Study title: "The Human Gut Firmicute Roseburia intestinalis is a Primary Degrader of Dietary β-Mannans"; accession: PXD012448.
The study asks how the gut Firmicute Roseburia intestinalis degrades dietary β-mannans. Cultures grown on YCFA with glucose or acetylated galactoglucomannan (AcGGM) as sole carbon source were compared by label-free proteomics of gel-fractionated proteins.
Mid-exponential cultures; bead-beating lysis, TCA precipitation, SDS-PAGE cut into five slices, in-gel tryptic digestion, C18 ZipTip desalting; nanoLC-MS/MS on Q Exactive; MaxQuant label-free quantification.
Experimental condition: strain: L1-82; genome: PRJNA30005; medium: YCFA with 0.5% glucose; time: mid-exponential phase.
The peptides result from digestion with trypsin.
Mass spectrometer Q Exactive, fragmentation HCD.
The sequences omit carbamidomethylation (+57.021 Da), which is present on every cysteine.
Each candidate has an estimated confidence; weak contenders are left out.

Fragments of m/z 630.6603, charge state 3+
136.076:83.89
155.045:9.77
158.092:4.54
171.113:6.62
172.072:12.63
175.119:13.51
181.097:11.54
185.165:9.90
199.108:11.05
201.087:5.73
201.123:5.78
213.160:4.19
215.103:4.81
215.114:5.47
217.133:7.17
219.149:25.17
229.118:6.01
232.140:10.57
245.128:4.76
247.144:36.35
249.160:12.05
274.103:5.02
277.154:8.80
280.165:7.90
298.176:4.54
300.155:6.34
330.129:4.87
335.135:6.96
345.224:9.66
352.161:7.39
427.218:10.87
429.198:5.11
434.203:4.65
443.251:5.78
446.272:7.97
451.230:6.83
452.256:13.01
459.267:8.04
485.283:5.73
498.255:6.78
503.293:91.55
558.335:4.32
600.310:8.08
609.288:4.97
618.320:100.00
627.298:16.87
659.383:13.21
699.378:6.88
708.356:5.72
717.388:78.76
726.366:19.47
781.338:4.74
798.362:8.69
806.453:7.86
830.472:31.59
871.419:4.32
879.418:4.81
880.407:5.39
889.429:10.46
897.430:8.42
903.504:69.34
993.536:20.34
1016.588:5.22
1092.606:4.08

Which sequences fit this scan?
GNPTVEAEVYLVDGTIGR
Reliability: very strong, 99%

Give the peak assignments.
136.076 = imm. Y, 155.045 = b2-17, 158.092 = y1-17, 171.113 = internal IG, 172.072 = b2, 175.119 = y1, 181.097 = internal PT-18, 185.165 = internal LV-28, 199.108 = internal PT, 201.087 = internal EA, 201.123 = internal TV, 213.160 = internal LV, 215.103 = internal VD, 215.114 = y2-17, 229.118 = internal VE, 232.140 = y2, 249.160 = internal YL-28, 274.103 = internal DGT, 277.154 = internal YL, 280.165 = internal PTV-18, 298.176 = internal PTV, 300.155 = internal VEA, 330.129 = internal EAE, 345.224 = y3, 352.161 = b4-18, 427.218 = internal PTVE, 429.198 = internal VEAE, 446.272 = y4, 451.230 = b5-18, 485.283 = y5-18, 498.255 = internal PTVEA, 503.293 = y5, 600.310 = y6-18, 618.320 = y6, 627.298 = internal PTVEAE, 699.378 = y7-18, 717.388 = y7, 781.338 = b8-17, 798.362 = b8, 830.472 = y8, 879.418 = b9-18, 880.407 = b9-17, 897.430 = b9, 993.536 = y9, 1092.606 = y10

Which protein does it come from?
Enolase (eno, C7G8A2), residues 39 to 56; the same sequence is also encoded elsewhere (other genes: 1).